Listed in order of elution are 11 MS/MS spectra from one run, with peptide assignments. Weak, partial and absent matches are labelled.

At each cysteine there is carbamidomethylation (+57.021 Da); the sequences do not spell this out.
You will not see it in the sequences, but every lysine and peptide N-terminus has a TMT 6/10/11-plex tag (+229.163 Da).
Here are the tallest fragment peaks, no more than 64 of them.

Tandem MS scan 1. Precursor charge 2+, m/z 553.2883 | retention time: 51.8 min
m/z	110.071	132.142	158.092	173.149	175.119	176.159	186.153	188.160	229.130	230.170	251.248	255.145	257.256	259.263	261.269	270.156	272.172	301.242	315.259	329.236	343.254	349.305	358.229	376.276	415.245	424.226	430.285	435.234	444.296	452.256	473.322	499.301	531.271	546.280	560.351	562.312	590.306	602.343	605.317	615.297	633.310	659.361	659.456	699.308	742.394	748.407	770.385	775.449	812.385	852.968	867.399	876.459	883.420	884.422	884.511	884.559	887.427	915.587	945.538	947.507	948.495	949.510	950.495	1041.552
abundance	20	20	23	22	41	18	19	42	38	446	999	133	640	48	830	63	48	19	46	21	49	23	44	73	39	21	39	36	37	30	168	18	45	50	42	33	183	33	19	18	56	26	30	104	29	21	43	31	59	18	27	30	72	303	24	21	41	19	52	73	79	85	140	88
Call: ISCPM[+15.9949]PR
Posterior probability: 90%
Modified residues: oxidation on M5
Calculated monoisotopic mass: 1104.5623 Da
Error: -0.2 ppm
Protein: Uncharacterized protein (MGAL_10B005571, A0A8B6DK78)
Protein's organism: Mytilus galloprovincialis
Stretches of unproven order: C3-M5
Fragment annotation:
  158.092 y1-NH3
  175.119 y1
  230.170 tag ion
  255.145 y2-NH3
  272.172 y2
  315.259 a1
  343.254 b1
  430.285 b2

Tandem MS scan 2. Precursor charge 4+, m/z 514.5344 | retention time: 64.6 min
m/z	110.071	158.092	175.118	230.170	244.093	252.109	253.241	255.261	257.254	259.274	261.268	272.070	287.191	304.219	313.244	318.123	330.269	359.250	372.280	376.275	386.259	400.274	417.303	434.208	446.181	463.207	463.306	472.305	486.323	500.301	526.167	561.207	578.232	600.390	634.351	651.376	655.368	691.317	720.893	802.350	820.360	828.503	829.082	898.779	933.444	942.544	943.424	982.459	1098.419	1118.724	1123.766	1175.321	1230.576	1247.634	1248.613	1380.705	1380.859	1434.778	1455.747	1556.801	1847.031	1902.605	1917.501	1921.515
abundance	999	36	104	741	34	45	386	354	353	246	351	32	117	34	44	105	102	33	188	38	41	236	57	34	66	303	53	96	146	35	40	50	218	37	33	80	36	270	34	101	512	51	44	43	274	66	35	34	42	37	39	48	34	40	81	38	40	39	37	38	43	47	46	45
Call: GINHNKIEIDQCR
Posterior probability: 99%
Modified residues: only the fixed ones
Calculated monoisotopic mass: 2054.1097 Da
Error: -0.6 ppm
Protein: Kinesin-like protein (MGAL_10B032452, A0A8B6EJE5)
Protein's organism: Mytilus galloprovincialis
Stretches of unproven order: N3-H4, N5-K6, Q11-C12
Fragment annotation:
  110.071 immonium H
  158.092 y1-NH3
  175.118 y1
  230.170 tag ion
  244.093 int DQ
  252.109 int NH
  287.191 b1
  318.123 y2-NH3
  372.280 a2
  400.274 b2
  446.181 y3-NH3
  463.207 y3
  472.305 int NK
  486.323 a3
  561.207 y4-NH3
  578.232 y4
  600.390 int KIE
  634.351 b4-NH3
  651.376 b4
  691.317 y5
  802.350 y6-H2O
  820.360 y6
  933.444 y7

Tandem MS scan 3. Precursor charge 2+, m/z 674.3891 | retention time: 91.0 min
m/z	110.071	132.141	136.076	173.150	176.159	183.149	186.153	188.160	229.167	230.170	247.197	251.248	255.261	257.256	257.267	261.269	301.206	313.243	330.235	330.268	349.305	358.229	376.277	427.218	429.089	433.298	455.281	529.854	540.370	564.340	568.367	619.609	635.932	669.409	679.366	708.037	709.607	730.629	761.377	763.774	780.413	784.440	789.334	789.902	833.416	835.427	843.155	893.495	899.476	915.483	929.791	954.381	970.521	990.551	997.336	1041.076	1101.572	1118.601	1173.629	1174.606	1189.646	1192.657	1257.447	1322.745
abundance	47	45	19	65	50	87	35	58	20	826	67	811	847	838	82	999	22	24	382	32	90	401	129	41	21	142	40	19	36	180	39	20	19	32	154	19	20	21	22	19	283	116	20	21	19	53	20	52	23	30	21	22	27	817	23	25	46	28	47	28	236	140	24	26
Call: QPITDMGK
Posterior probability: 99%
Modified residues: only the fixed ones
Calculated monoisotopic mass: 1346.7634 Da
Error: +0.2 ppm
Protein: Elongation factor 1 alpha-like protein (MGAL_10B005980, A0A8B6H473)
Protein's organism: Mytilus galloprovincialis
Stretches of unproven order: none
Fragment annotation:
  230.170 tag ion
  330.235 a1
  358.229 b1
  376.277 y1
  427.218 int PITD
  433.298 y2
  455.281 b2
  540.370 a3
  564.340 y3
  568.367 b3
  669.409 b4
  679.366 y4
  780.413 y5
  784.440 b5
  893.495 y6
  915.483 b6
  990.551 y7

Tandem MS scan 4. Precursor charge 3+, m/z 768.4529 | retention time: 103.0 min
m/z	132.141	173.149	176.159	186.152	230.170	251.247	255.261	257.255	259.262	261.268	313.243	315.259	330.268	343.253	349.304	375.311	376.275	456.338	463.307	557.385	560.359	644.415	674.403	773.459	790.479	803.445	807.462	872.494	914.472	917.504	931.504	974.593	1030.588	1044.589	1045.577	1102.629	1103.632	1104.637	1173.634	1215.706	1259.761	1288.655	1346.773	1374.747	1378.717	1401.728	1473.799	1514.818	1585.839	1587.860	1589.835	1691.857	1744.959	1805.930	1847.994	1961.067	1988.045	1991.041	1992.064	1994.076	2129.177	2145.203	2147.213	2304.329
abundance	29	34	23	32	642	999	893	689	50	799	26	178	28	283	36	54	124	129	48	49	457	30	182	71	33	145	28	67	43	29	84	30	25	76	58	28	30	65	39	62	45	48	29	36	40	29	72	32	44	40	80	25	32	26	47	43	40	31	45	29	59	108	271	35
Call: IITSEKELQENPSK
Posterior probability: 99%
Modified residues: only the fixed ones
Calculated monoisotopic mass: 2302.3353 Da
Error: +0.7 ppm
Protein: Protein dpy-30 homolog (MGAL_10B044508, A0A8B6BZA3)
Protein's organism: Mytilus galloprovincialis
Stretches of unproven order: none
Fragment annotation:
  230.170 tag ion
  315.259 a1
  343.253 b1
  376.275 y1
  456.338 b2
  463.307 y2
  557.385 b3
  560.359 y3
  644.415 b4
  674.403 y4
  773.459 b5
  803.445 y5
  872.494 b11(2+)
  914.472 y6-NH3
  931.504 y6
  1044.589 y7
  1173.634 y8
  1259.761 b7
  1847.994 y12

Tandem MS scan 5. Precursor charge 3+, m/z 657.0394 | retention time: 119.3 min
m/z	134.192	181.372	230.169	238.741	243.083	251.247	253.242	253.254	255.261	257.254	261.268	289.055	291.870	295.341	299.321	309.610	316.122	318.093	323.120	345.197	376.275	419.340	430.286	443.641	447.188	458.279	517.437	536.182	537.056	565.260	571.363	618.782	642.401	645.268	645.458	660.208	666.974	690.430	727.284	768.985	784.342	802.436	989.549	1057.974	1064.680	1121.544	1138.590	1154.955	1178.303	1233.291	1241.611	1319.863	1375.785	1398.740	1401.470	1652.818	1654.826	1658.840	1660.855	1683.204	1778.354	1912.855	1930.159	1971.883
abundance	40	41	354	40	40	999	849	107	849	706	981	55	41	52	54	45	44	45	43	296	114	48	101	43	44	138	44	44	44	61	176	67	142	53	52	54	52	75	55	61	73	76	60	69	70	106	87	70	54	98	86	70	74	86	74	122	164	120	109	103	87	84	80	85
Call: DIIACGFDKDK
Posterior probability: 90%
Modified residues: only the fixed ones
Calculated monoisotopic mass: 1968.0959 Da
Error: +0.2 ppm
Stretches of unproven order: G6-D8, K9-D10
Fragment annotation:
  230.169 tag ion
  345.197 b1
  376.275 y1
  430.286 a2
  458.279 b2
  571.363 b3
  642.401 b4
  802.436 b5
  1121.544 b8
  1398.740 y8

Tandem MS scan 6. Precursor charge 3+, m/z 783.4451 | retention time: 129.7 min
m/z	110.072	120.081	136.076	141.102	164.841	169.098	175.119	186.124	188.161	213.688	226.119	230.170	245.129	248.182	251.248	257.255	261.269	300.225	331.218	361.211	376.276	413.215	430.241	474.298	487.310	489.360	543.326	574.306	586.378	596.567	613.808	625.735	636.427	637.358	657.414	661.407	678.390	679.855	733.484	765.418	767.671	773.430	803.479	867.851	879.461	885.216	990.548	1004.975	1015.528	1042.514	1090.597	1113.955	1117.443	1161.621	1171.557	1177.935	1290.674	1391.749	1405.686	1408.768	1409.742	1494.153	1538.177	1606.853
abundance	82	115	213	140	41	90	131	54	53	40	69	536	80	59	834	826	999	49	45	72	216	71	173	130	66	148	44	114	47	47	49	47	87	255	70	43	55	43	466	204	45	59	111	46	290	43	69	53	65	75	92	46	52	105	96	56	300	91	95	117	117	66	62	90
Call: TGVVKDEATGELFIPASR
Posterior probability: 99%
Modified residues: only the fixed ones
Calculated monoisotopic mass: 2347.3153 Da
Error: -0.8 ppm
Protein: Partner of Y14 and mago (MGAL_10B008683, A0A8B6GZU1)
Protein's organism: Mytilus galloprovincialis
Stretches of unproven order: G2-V3, T9-E11, L12-F13, P15-S17
Fragment annotation:
  120.081 immonium F
  175.119 y1
  230.170 tag ion
  331.218 b1
  413.215 y4-NH3
  430.241 y4
  487.310 b3
  543.326 y5
  586.378 b4
  773.430 b11(2+)
  803.479 y7
  1090.597 y10
  1161.621 y11
  1290.674 y12
  1405.686 y13

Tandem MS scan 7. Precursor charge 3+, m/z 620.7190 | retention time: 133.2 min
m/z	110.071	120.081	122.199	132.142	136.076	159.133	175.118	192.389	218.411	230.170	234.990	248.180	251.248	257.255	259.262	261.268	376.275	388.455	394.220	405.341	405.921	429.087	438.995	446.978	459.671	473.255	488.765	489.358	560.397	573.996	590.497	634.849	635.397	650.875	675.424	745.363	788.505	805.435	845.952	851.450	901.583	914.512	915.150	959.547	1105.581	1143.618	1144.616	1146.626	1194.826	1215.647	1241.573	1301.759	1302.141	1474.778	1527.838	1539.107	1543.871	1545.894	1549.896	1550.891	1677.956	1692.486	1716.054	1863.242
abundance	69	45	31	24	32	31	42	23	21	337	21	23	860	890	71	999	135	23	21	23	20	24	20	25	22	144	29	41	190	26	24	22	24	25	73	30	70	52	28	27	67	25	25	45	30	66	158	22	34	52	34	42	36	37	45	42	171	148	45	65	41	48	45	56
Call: GADKELLDALK
Posterior probability: 90%
Modified residues: only the fixed ones
Calculated monoisotopic mass: 1859.1336 Da
Error: +0.8 ppm
Protein: Myosin I (MGAL_10B086780, A0A8B6BF42)
Protein's organism: Mytilus galloprovincialis
Stretches of unproven order: G1-D3, K4-E5
Fragment annotation:
  230.170 tag ion
  376.275 y1
  473.255 b3
  489.358 y2
  560.397 y3
  650.875 b8(2+)
  675.424 y4
  788.505 y5
  901.583 y6
  959.547 b5

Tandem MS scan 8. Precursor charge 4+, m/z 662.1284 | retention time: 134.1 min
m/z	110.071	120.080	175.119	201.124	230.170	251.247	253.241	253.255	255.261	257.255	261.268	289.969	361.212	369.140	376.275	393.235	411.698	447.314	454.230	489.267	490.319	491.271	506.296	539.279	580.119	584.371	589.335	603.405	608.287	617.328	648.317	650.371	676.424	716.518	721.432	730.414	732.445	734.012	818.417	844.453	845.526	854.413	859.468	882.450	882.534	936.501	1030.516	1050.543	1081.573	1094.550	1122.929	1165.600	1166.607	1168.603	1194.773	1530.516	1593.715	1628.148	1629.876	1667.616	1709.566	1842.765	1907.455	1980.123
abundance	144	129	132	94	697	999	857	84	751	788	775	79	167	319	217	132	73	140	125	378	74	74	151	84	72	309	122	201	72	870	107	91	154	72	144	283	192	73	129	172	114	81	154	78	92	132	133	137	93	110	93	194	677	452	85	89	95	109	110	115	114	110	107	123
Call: MQQLNEGLGQDKIELNK
Posterior probability: 99%
Modified residues: only the fixed ones
Calculated monoisotopic mass: 2644.4827 Da
Error: +0.7 ppm
Protein: Rootletin (MGAL_10B030738, A0A8B6DTX0)
Protein's organism: Mytilus galloprovincialis
Stretches of unproven order: E6-G7, L8-K12
Fragment annotation:
  230.170 tag ion
  361.212 b1
  376.275 y1
  489.267 b2
  490.319 y2
  589.335 a3
  603.405 y3
  617.328 b3
  730.414 b4
  732.445 y4
  844.453 b5
  845.526 y5
  1030.516 b7

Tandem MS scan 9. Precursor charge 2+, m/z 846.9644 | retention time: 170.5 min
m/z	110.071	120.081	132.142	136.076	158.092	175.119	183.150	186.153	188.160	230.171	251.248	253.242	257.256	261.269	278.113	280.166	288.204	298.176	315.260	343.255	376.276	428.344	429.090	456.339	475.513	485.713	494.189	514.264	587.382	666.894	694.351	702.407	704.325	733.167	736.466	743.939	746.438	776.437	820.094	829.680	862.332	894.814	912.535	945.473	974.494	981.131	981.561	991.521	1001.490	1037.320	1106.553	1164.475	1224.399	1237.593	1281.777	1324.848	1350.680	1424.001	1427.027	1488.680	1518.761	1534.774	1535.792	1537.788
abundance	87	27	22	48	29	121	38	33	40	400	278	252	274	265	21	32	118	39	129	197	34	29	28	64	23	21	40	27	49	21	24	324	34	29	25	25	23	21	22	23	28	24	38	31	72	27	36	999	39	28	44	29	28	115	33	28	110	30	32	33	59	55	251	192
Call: IIMDPLSYNEIR
Posterior probability: 99%
Modified residues: only the fixed ones
Calculated monoisotopic mass: 1691.9119 Da
Error: +1.4 ppm
Protein: Catenin alpha-like (AM593_09230, A0A3L5TRQ9)
Protein's organism: Mytilus galloprovincialis
Stretches of unproven order: P5-L6, Y8-E10
Fragment annotation:
  136.076 immonium Y
  158.092 y1-NH3
  175.119 y1
  230.171 tag ion
  278.113 int YN
  280.166 int PLS-H2O
  288.204 y2
  298.176 int PLS
  315.260 a1
  343.255 b1
  428.344 a2
  456.339 b2
  494.189 int SYNE
  514.264 y4-NH3
  587.382 b3
  694.351 y5
  702.407 b4
  704.325 int PLSYNE
  912.535 b6
  974.494 y8-NH3
  981.561 b7-H2O
  991.521 y8
  1106.553 y9
  1237.593 y10
  1350.680 y11

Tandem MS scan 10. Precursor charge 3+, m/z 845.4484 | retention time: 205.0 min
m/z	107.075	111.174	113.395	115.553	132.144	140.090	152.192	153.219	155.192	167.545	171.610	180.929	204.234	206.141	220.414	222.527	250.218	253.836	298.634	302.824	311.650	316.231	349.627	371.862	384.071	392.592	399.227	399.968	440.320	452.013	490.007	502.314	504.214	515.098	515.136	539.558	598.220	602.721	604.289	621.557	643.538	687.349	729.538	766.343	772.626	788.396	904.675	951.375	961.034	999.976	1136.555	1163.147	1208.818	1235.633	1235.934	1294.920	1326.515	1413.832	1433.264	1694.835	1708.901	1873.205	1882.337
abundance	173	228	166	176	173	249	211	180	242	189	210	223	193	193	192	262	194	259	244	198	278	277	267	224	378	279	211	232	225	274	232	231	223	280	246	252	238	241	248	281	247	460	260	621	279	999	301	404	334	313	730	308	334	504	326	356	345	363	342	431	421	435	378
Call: GSTPDTPSLTIVSAVLGDAGQYR
Posterior probability: 60%
Other candidates: something unlisted (40%)
Fragment annotation:
  687.349 b5
  766.343 y7
  788.396 b6
  1136.555 y11
  1235.633 y12

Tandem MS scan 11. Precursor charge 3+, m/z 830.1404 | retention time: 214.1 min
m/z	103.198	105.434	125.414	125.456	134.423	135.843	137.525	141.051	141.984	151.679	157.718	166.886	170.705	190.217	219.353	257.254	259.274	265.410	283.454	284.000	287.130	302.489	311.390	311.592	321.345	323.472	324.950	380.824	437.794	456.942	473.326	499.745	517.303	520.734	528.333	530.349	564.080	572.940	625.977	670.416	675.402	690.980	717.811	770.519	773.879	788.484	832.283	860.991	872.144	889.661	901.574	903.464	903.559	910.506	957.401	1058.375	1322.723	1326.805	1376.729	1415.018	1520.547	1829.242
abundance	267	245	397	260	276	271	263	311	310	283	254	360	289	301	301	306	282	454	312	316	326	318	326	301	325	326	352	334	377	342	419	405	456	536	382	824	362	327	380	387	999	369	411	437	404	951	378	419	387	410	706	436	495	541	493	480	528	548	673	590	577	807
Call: GAGLFLLSGEDSVIQELGPK
Posterior probability: 90%
Modified residues: only the fixed ones
Calculated monoisotopic mass: 2487.3990 Da
Error: +0.1 ppm
Protein: Misacylated tRNA(Ala) deacylase (MGAL_10B069851, A0A8B6EAX8)
Protein's organism: Mytilus galloprovincialis
Stretches of unproven order: G1-L4, S8-S12, V13-L17, P19-K20
Fragment annotation:
  473.326 y2
  528.333 b4
  530.349 y3
  675.402 b5
  788.484 b6
  901.574 b7
  1376.729 b12

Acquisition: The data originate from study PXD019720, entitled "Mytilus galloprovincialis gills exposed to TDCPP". Sampled organism(s): Mytilus galloprovincialis. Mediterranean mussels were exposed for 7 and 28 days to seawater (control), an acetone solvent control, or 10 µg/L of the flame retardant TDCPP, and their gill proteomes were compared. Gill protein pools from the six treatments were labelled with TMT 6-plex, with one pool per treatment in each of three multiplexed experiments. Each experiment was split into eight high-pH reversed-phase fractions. Conditions of this sample: run type: fraction series; material: gills; mixed conditions: control, solvent control (acetone) and TDCPP 10 µg/L at 7 and 28 days; extract: high pH reversed-phase peptide fraction; fraction: fraction 5. enzyme=trypsin. The instrument in this experiment was LTQ Orbitrap Elite.